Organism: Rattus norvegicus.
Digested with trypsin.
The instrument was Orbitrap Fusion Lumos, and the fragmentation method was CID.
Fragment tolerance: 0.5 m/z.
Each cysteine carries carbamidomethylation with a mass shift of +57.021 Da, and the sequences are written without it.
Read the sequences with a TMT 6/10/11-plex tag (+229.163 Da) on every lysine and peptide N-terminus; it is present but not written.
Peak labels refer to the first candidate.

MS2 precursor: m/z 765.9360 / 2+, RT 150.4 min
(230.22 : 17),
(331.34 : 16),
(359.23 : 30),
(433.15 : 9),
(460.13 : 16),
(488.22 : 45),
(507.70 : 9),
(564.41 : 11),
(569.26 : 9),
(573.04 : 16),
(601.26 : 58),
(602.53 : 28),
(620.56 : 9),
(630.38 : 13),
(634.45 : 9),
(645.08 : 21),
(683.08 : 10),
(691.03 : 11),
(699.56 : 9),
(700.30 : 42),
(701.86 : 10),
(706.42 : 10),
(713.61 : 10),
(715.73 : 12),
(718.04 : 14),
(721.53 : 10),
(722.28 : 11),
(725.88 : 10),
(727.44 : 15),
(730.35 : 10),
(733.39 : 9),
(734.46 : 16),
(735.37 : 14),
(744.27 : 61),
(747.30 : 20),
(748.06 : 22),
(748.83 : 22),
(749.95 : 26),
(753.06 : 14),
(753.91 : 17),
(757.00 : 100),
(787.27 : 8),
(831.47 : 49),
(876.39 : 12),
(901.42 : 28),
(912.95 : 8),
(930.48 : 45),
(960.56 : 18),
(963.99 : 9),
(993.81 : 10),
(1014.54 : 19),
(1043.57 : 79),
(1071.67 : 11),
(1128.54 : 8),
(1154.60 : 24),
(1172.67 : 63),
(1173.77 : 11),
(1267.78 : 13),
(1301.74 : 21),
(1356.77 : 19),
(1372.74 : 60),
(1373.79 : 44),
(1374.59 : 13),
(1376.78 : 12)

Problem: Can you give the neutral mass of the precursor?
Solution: Applying (m/z − 1.00728) × 2 yields 1529.857 Da.

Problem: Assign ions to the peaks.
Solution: 359.23 is y3, 630.38 is y6, 744.27 is y7, 831.47 is y8, 930.48 is y9, 1043.57 is y10, 1172.67 is y11, 488.22 is b2, 601.26 is b3, 700.30 is b4, 787.27 is b5, 901.42 is b6, 1014.54 is b7, 1071.67 is b8, 1356.77 is b11, 460.13 is a2 or y4, 1154.60 is b9-H2O or y11-H2O, 757.00 is parent-H2O++, 1173.77 is y11 isotope

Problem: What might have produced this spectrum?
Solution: EELVSNLGTIAR
Confidence: very high, 99%

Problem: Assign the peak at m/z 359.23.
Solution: The ion y3 gives the peak at m/z 359.23; it corresponds to the last 3 residues (IAR), charge 1+.

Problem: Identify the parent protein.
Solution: Heat shock protein 75 kDa, mitochondrial (Trap1, Q5XHZ0), residues 168 to 179.

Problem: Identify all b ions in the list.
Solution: b2, b3, b4, b5, b6, b7, b8 and b11.